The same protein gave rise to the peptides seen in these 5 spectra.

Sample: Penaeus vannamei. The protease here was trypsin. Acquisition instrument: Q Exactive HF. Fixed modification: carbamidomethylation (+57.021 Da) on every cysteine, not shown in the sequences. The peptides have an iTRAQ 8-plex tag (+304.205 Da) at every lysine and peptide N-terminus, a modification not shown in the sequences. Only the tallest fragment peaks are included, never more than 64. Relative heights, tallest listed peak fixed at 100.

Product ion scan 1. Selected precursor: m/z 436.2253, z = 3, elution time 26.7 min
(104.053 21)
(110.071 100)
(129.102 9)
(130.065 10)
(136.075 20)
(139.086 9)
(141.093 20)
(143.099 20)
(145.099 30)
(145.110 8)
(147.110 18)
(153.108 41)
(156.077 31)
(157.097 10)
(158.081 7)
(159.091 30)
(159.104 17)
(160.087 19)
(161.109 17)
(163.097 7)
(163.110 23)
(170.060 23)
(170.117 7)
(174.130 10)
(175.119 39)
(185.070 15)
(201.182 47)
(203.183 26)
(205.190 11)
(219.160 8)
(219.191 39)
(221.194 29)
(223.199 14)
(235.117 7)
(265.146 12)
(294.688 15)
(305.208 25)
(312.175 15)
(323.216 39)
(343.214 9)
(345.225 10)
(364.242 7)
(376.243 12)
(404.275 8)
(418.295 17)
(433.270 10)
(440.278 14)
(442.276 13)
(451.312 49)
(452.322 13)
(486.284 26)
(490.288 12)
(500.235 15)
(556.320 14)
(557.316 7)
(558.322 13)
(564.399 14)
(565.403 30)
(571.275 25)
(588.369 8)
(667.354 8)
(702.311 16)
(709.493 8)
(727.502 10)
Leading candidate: AGGVM(+15.99)AGMHR
P(correct): 99%
Fragment annotation: immonium M (104.053), immonium H (110.071), y1 (175.119), tag ion (305.208), y2 (312.175), b1 (376.243), b2 (433.270), b3 (490.288), y4 (500.235), y5 (571.275)

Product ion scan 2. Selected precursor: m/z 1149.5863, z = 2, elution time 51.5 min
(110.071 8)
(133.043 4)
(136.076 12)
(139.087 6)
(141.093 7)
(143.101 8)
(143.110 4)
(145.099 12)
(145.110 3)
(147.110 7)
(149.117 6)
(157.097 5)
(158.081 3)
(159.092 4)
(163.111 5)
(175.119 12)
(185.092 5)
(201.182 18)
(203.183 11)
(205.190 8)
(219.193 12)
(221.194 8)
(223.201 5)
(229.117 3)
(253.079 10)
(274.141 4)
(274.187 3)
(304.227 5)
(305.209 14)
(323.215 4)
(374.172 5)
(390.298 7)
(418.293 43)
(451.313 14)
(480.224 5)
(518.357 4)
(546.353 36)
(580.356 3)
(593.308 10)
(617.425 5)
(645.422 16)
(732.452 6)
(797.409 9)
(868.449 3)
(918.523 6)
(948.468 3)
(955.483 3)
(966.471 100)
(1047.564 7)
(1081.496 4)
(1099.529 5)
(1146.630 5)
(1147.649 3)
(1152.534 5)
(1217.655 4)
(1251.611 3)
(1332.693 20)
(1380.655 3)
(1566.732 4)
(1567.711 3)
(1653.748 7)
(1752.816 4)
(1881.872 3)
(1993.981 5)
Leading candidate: LQVSGEEVADPFEISSMR
P(correct): 99%
Fragment annotation: y1 (175.119), int EV (229.117), int PFE (374.172), a1 (390.298), b1 (418.293), y4 (480.224), a2 (518.357), b2 (546.353), y5 (593.308), a3 (617.425), b3 (645.422), b4 (732.452), b6 (918.523), y8-18 (948.468), y8 (966.471), b7 (1047.564), y9 (1081.496), b8 (1146.630), y10 (1152.534), b9 (1217.655), y11 (1251.611), b10 (1332.693), y12 (1380.655), y14 (1566.732), y15 (1653.748), y16 (1752.816)

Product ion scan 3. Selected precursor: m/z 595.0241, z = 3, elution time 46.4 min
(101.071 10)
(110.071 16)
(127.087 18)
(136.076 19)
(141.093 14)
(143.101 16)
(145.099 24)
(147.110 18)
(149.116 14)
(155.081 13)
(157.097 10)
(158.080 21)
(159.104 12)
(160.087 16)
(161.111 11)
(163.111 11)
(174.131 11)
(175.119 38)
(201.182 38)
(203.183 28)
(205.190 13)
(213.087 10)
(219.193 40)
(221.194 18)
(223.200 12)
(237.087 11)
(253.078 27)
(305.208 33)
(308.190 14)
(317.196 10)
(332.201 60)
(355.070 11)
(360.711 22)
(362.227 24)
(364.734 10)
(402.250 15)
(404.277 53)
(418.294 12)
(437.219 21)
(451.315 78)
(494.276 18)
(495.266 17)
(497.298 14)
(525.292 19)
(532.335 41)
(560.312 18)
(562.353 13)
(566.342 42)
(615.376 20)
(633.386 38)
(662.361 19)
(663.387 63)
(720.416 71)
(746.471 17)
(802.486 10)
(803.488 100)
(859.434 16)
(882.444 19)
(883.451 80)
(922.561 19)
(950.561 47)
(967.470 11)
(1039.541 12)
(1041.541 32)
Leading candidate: VQTLGFLGPDK
P(correct): 99%
Fragment annotation: immonium Q (101.071), int GP-28 (127.087), int GP (155.081), int PD (213.087), y3^2+ (332.201), y4^2+ (360.711), b1 (404.277), y1 (451.315), b2 (532.335), y2 (566.342), b3-18 (615.376), b3 (633.386), y3 (663.387), y4 (720.416), b4 (746.471), b5 (803.488), a6 (922.561), b6 (950.561)

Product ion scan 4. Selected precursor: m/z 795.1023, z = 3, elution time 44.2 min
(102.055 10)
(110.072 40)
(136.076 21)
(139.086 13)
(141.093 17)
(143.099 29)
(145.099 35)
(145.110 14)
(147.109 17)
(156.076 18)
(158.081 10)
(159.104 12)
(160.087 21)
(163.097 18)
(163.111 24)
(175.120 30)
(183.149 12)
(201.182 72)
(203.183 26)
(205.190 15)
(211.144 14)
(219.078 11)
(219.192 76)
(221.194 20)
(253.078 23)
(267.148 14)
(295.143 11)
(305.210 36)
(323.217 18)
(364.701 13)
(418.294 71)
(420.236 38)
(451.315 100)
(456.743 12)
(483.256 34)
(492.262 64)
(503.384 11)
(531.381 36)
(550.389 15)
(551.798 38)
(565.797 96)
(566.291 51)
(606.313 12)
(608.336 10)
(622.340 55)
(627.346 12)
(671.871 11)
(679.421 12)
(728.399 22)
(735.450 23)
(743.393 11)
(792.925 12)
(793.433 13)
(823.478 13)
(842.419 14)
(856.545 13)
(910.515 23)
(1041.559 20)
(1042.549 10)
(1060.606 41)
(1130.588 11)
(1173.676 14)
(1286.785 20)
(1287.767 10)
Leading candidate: GHQTPSAFLVMSSGLDK
P(correct): 99%
Fragment annotation: immonium H (110.072), tag ion (305.210), b4^2+ (364.701), y1 (451.315), b6^2+ (456.743), b7-18^2+ (483.256), b7^2+ (492.262), b8^2+ (565.797), b9^2+ (622.340), b3 (627.346), b10^2+ (671.871), y3 (679.421), b4 (728.399), y5 (823.478), y6 (910.515), y7 (1041.559), b8 (1130.588)

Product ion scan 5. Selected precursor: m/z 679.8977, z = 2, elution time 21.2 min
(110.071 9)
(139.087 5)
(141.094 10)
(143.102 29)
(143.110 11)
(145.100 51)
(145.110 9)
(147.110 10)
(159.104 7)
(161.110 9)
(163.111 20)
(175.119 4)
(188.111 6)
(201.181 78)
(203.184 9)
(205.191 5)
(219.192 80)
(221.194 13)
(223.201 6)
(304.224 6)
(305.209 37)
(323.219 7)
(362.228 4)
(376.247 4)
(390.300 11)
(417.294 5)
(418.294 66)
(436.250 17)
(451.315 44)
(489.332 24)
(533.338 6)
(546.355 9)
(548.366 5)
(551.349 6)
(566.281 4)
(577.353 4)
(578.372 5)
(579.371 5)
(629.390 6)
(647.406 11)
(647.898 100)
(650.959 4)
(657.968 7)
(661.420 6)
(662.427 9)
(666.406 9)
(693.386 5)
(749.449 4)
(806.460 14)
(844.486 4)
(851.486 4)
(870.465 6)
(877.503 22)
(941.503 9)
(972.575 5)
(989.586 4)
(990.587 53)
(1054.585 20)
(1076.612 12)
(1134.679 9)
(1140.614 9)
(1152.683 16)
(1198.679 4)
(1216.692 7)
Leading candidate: LAGM(+15.99)SQK
P(correct): 99%
Fragment annotation: tag ion (305.209), a1 (390.300), b1 (418.294), y1 (451.315), b2 (489.332), b3 (546.355), y2 (579.371), b4-64 (629.390), precursor-64^2+ (647.898), y3 (666.406), b4 (693.386), y5-64 (806.460), y5 (870.465), y6-64 (877.503), y6 (941.503)

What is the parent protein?
Putative aminopeptidase W07G4.4 (C7M84_016655, A0A3R7M2D5).

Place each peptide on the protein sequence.
VQTLGFLGPDK (64-74), AGGVMAGMHR (186-195), LAGMSQK (311-317), LQVSGEEVADPFEISSMR (318-335), GHQTPSAFLVMSSGLDK (365-381).

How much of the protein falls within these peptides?
63 of the 425 residues, or 15%.